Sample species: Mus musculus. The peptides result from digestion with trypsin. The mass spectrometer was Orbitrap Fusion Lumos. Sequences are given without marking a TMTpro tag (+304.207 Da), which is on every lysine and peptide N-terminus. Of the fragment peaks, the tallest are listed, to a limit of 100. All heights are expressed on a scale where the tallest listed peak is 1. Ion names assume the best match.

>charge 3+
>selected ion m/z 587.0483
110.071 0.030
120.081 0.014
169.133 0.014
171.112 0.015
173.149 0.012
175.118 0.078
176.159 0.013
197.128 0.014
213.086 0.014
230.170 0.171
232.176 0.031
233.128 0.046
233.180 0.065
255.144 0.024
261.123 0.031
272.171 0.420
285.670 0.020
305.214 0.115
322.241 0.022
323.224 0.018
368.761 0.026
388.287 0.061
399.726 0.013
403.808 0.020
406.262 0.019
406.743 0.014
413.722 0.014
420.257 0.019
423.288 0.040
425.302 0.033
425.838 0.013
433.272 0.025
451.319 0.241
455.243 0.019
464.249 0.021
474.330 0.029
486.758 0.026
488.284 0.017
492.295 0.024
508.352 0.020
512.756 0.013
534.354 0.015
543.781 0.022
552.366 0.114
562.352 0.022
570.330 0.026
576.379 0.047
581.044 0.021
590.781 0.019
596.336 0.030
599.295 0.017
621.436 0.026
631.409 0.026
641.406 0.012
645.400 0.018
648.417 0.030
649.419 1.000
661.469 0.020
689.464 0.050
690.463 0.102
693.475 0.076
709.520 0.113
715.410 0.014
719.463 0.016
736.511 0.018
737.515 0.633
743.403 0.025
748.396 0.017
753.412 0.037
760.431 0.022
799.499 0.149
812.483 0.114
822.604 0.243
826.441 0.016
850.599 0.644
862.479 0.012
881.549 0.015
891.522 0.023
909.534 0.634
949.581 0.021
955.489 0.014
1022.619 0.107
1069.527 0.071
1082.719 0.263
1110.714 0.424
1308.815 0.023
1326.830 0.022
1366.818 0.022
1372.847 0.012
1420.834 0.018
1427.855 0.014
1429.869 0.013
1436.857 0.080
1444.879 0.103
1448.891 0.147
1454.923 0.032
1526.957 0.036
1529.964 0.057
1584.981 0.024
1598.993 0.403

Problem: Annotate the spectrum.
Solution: 451.319 = y1 +K; 552.366 = y2 +T; 649.419 = y3 +P; 812.483 = y4 +Y; 406.743 = y4^2; 909.534 = y5 +P; 1022.619 = y6 +I; 737.515 = b1 +K; 850.599 = b2 +I; 474.330 = b3^2 +P; 1110.714 = b4 +Y; 1308.815 = b6 +PT; 534.354 = y2-H2O; 631.409 = y3-H2O; 891.522 = y5-H2O; 709.520 = a1; 822.604 = a2; 1082.719 = a4; 581.044 = precursor-H2O^3; 233.128 = internal-PY-CO; 261.123 = internal-PY; 305.214 = cleaved tag

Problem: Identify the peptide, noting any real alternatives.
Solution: KIPYPTK
How sure: almost certain, 99%

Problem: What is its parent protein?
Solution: Very-long-chain enoyl-CoA reductase (Tecr, Q9CY27), residues 227 to 233.

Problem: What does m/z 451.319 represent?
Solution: What appears at m/z 451.319 is y1, namely the last residue (K), charge 1+.